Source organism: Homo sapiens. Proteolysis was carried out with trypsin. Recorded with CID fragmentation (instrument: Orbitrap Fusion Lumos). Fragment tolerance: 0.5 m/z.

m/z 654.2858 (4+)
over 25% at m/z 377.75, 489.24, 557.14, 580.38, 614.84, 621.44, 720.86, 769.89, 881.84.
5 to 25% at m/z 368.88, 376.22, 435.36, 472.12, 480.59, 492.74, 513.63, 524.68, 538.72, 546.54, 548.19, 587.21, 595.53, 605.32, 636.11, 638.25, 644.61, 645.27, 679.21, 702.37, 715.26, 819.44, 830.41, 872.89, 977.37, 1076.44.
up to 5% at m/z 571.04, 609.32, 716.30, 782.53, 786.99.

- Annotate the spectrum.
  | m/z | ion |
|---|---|
| 376.22 | y1 |
| 377.75 | y5²⁺ |
| 435.36 | y6²⁺ |
| 472.12 | b2 |
| 489.24 | b6²⁺ |
| 492.74 | y7²⁺ |
| 587.21 | b3 |
| 614.84 | y9²⁺ |
| 645.27 | b9-H3PO4²⁺ |
| 679.21 | y10²⁺ |
| 702.37 | b10-H3PO4²⁺ |
| 720.86 | y11-H3PO4²⁺ |
| 769.89 | y11²⁺ |
| 819.44 | y12²⁺ |
| 830.41 | b5 |
| 881.84 | b13-H3PO4²⁺ |
| 977.37 | b6 |
| 1076.44 | b7 |

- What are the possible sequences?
  [+229.1629]-ELDQDM[+15.9949]VT[+79.9663]EDEDDPGSHK[+229.1629]
Conf.: 0.99

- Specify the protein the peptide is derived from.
  Bromodomain adjacent to zinc finger domain protein 1A (BAZ1A, Q9NRL2), residues 724 to 741.